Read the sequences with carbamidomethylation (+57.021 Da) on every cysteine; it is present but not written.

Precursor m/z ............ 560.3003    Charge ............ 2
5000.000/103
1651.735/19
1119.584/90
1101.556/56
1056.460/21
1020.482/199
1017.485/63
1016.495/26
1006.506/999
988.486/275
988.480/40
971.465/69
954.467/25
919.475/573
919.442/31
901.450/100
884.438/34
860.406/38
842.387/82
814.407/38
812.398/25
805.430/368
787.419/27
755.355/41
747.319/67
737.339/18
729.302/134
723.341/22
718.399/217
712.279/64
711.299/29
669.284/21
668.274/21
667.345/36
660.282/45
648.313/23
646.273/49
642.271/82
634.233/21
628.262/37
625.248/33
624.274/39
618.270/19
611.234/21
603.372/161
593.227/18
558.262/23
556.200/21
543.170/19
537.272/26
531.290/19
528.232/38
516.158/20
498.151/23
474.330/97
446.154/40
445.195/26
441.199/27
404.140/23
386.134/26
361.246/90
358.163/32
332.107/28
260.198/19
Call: ISNSDELTIK [low, 50%]; alternatively ISNSDEITIK [low, 50%]
Measured neutral mass: 1118.586 Da
Fragment matches for the first candidate:
260.20 y2
332.11 internal SDE
358.16 internal DEL
361.25 y3
404.14 internal SNSD
445.20 internal SDEL
446.15 internal NSDE
474.33 y4
603.37 y5
618.27 a6
628.26 b6-18
646.27 b6
718.40 y6
787.42 y7-18
805.43 y7
842.39 b8-18
860.41 b8
919.48 y8
1006.51 y9
1119.58 precursor

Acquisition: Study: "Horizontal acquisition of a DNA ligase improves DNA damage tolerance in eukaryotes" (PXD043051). Taxonomy: Adineta vaga. Conditions of this sample: material: whole animal soluble protein extract. Enzyme: trypsin. What were the spectra measured on? timsTOF Pro.